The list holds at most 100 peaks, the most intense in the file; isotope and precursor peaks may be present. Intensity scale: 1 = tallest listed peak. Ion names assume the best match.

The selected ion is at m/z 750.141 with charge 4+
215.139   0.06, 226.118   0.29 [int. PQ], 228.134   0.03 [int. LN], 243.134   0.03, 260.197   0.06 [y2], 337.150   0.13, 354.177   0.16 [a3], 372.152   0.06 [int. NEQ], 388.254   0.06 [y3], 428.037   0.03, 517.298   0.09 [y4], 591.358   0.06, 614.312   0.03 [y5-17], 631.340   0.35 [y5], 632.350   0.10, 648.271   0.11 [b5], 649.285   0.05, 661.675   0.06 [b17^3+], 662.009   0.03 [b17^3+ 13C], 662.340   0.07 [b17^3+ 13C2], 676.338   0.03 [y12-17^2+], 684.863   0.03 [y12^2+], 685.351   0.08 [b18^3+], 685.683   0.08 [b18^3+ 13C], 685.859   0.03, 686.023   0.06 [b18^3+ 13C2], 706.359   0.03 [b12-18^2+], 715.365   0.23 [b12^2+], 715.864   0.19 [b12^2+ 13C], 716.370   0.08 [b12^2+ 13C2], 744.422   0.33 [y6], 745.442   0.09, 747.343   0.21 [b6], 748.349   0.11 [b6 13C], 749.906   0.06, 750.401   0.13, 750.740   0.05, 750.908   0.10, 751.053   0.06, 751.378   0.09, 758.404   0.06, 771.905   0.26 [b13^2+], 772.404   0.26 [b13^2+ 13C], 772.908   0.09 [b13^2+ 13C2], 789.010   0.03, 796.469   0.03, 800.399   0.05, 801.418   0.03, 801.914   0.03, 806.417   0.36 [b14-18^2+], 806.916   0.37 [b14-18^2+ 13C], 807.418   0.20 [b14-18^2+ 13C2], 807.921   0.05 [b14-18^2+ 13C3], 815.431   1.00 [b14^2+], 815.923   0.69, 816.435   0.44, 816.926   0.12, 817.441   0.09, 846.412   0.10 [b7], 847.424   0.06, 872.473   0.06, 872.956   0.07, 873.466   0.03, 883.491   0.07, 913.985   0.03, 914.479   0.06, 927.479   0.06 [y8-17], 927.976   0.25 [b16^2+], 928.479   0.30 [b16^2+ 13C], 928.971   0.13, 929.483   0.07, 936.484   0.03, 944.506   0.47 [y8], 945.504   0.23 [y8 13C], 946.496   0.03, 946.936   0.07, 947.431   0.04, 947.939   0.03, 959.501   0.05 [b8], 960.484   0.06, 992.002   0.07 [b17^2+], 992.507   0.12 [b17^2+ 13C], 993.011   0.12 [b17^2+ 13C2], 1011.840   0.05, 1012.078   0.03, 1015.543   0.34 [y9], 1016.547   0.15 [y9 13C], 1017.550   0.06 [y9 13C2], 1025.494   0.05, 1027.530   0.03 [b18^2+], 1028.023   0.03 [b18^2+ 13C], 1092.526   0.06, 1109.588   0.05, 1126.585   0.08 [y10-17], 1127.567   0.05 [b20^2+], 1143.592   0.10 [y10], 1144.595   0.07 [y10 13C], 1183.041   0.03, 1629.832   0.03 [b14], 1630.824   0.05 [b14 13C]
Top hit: AFYEHVVIARQDISPQQAEALNEQLK
Confidence: 99%
Mods: none | Elemental formula: C133H209N37O42 | Intensity explained: 69% | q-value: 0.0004

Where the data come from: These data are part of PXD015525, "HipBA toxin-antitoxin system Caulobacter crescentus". This sample is of Caulobacter vibrioides NA1000 origin. The sample: strain: NA1000; material: cells; genotype: wild type; time: exponential phase; medium: PYE; extract: SCX fraction, IMAC phosphopeptide enrichment. Digest: trypsin. Mass spectrometer: Q Exactive. Fragmentation method: HCD.